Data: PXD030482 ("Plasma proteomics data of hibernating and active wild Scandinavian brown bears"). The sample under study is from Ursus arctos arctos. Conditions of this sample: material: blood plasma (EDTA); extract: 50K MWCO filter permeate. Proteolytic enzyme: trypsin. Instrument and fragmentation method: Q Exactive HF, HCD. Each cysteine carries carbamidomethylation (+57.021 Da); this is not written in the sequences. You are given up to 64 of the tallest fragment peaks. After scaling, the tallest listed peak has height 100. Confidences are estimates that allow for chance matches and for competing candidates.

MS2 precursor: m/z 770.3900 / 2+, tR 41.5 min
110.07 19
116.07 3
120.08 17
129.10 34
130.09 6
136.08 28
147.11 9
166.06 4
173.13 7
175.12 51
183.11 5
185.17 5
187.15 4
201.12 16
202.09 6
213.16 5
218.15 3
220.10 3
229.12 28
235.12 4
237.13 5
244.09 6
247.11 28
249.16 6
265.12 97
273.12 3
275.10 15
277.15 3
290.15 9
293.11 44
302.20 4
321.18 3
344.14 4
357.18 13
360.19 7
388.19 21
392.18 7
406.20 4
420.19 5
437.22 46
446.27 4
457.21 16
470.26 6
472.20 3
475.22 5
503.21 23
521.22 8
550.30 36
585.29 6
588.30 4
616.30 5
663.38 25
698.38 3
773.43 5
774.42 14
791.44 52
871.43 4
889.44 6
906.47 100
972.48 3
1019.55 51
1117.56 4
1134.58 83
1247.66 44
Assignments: 175.12 y1 +R | 290.15 y2 +D | 437.22 y3 +F | 550.30 y4 +I | 663.38 y5 +L | 791.44 y6 +Q | 906.47 y7 +D | 1019.55 y8 +I | 1134.58 y9 +D | 1247.66 y10 +L | 293.11 b2 +EY | 406.20 b3 +L | 521.22 b4 +D | 273.12 y2-NH3 | 420.19 y3-NH3 | 773.43 y6-H2O | 774.42 y6-NH3 | 889.44 y7-NH3 | 1117.56 y9-NH3 | 275.10 b2-H2O | 388.19 b3-H2O | 503.21 b4-H2O | 616.30 b5-H2O | 265.12 a2 | 201.12 internal LD-CO | 229.12 internal LD | 244.09 internal DQ | 249.16 internal YL-CO | 277.15 internal YL | 344.14 internal DID | 357.18 internal IDQ | 392.18 internal YLD | 470.26 internal IDQL | 472.20 internal DIDQ | 120.08 imm F | 136.08 imm Y
First choice: EYLDIDQLIFDR
Probability correct: 99%
Formula: C70H106N16O23 | Calculated monoisotopic mass: 1538.7617 Da | Precursor mass error: +2.4 ppm | Share of listed intensity explained: 81% | Backbone bonds with an ion: 10 of 11 | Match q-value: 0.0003 | Precursor neutral mass: 1538.765 Da | Order not fixed by the main ion series: E1-Y2